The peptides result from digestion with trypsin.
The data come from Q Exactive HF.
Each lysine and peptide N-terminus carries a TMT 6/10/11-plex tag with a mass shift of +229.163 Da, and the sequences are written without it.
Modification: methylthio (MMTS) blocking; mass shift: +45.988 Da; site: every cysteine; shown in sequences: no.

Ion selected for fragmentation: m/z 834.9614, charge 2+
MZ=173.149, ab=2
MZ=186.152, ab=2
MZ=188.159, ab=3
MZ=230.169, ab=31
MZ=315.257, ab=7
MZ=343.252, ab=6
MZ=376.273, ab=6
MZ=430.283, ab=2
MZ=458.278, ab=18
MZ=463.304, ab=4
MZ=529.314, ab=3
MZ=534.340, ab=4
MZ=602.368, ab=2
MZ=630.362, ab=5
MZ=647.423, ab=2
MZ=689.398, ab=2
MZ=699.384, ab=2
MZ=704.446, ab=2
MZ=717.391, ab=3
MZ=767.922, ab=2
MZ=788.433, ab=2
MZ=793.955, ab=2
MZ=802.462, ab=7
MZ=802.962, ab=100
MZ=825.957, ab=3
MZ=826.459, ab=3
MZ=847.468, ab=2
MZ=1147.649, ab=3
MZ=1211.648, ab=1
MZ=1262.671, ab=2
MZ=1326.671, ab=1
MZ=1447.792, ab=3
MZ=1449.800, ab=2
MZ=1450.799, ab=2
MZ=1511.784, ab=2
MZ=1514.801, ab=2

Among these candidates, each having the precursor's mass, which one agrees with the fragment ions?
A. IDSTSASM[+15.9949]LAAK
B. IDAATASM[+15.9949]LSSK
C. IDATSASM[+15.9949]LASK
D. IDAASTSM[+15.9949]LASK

IDATSASM[+15.9949]LASK (C). Matched b and y ions per candidate: 5 for A, 7 for B, 12 for C and 10 for D.

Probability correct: 99%
Peak assignments:
ion	m/z
whole tag	230.17
a1	315.26
b1	343.25
y1	376.27
a2	430.28
b2	458.28
y2	463.30
b3	529.31
y3	534.34
a4	602.37
b4	630.36
y4	647.42
a5	689.40
b5-H2O	699.38
b5	717.39
b6	788.43
precursor-CH4SO++	802.96
precursor-H2O++	825.96
precursor-H2O++ iso1	826.46
y10-CH4SO	1147.65
y10	1211.65
y11-CH4SO	1262.67
y11	1326.67